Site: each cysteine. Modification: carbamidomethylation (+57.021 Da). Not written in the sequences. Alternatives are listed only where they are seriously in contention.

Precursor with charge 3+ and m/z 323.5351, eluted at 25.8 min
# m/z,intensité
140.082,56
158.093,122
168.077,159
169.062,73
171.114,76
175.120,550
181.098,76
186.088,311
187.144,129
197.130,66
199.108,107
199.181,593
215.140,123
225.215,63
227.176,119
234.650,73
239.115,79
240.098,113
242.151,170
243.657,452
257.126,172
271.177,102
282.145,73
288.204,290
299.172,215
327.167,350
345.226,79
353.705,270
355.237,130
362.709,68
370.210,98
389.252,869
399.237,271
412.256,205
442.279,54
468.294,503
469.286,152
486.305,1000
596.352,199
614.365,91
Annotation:
ion	m/z
y1	175.120
y2	288.204
y3	389.252
y4	486.305
y4^2	243.657
y6	614.365
b2	227.176
b3	355.237
b4	412.256
y1-17	158.093
y2-17	271.177
y4-18	468.294
y4-18^2	234.650
y6-18	596.352
y6-17^2	299.172
y7-18^2	362.709
a2	199.181
internal-PT-28	171.114
internal-PT-18	181.098
internal-QG	186.088
internal-TI-28	187.144
internal-TI-18	197.130
internal-PT	199.108
internal-TI	215.140
internal-IQ	242.151
internal-QGA	257.126
internal-GAPT	327.167
internal-IQGA	370.210
Call: LIQGAPTIR
Confidence: 99%
Other possibilities: -
Chemical formula: C43H77N13O12
Calculated monoisotopic mass: 967.5815 Da
Error: +2.1 ppm
Bond coverage: 7 of 8
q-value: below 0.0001

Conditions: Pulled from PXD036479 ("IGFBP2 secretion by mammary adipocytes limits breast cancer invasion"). Sample species: Homo sapiens. Experimental condition: material: conditioned medium; extract: GFP-trap immunoprecipitation after DTBP cross-linking. Digestion was done with trypsin. Precursors were fragmented using HCD; instrument: Q Exactive HF.